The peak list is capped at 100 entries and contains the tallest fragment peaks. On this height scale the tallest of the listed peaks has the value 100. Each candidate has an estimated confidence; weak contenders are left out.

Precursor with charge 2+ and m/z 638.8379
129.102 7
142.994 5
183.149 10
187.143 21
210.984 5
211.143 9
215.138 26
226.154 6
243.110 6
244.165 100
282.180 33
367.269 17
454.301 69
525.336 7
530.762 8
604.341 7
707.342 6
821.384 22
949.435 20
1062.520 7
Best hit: TLIQNCGASTIR
P(correct): 90%
PTMs: none
Molecular formula: C52H93N17O18S
Calculated mass: 1275.6605 Da
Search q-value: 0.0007
Neutral mass: 1275.661 Da
Residues the ladder does not order: T1-L2, G7-R12
Fragment matches: {"187.14": "a2", "215.14": "b2", "604.34": "y6", "707.34": "y7", "821.38": "y8", "949.44": "y9", "1062.52": "y10"}

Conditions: Derived from Xenopus laevis. Digestion of the proteins employed trypsin. The measurements were made on Q Exactive Plus.